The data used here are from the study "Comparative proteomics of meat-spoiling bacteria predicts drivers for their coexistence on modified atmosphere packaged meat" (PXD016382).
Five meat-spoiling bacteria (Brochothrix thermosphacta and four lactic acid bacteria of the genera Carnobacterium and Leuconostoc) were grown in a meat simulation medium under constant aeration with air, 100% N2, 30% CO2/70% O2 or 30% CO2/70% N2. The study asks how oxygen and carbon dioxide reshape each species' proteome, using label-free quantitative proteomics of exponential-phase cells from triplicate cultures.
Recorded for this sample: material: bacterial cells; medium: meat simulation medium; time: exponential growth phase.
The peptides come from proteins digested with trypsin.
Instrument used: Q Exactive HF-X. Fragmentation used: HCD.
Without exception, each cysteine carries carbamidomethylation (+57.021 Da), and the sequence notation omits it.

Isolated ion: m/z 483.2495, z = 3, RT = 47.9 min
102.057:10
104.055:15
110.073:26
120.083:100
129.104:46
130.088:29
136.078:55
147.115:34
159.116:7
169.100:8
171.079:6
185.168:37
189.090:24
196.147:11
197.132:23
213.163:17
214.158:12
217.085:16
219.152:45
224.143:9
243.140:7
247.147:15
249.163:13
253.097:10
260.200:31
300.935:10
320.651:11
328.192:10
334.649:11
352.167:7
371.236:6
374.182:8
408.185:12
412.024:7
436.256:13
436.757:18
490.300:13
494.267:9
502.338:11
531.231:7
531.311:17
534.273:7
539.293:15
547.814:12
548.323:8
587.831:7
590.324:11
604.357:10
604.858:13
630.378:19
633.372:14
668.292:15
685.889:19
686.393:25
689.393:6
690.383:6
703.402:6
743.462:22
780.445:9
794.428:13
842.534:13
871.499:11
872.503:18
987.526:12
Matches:
- (+27.99)-MNKEHFMIELK (confidence 0.85)
- anything else (confidence 0.15)
Formula: C64H102N16O18S2 | Precursor error: +18.4 ppm | Share of listed intensity explained: 36% | Bonds covered: 6 of 10 | Observed mass: 1446.727 Da
Fragment assignments: 147.115 is y1, 260.200 is y2, 633.372 is y5, 780.445 is y6, 587.831 is y9(2+), 531.231 is b4, 668.292 is b5, 334.649 is b5(2+), 408.185 is b6(2+), 129.104 is y1-H2O, 130.088 is y1-NH3, 371.236 is y3-H2O, 374.182 is int(MIE), 102.057 is imm E, 104.055 is imm M, 110.073 is imm H, 120.083 is imm F